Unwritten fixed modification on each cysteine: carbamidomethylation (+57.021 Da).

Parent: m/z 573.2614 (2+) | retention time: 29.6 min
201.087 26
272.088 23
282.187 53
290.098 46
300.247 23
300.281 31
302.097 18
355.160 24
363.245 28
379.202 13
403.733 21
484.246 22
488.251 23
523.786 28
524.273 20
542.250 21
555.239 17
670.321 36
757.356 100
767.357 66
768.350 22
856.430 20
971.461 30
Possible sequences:
  SSDVSWSDTR(+6) - 0.99
Chemical formula: C40[13C]6H70N14O20; Calculated monoisotopic mass: 1144.5092 Da; Share of listed intensity explained: 48%; Neutral mass: 1144.508 Da; Stretches of unproven order: S7-D8, T9-R10
Peak annotations: {"y2": 282.187, "y4": 484.246, "y5": 670.321, "y6": 757.356, "y7": 856.430, "y8": 971.461, "b3": 290.098, "y3-H2O": 379.202, "b3-H2O": 272.088}

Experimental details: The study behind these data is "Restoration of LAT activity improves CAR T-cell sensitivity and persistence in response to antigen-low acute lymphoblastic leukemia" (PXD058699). The sample material stems from Homo sapiens. Recorded for this sample: strain: Jurkat (CD22BBz CAR clone) co-incubated with NALM6; material: cells; time: 15 min co-incubation; extract: phosphopeptides (TiO2 and Fe-NTA enrichment); fraction: high pH fraction 5. The protease here was trypsin. Tandem mass spectra were obtained on Q Exactive HF-X by means of HCD fragmentation.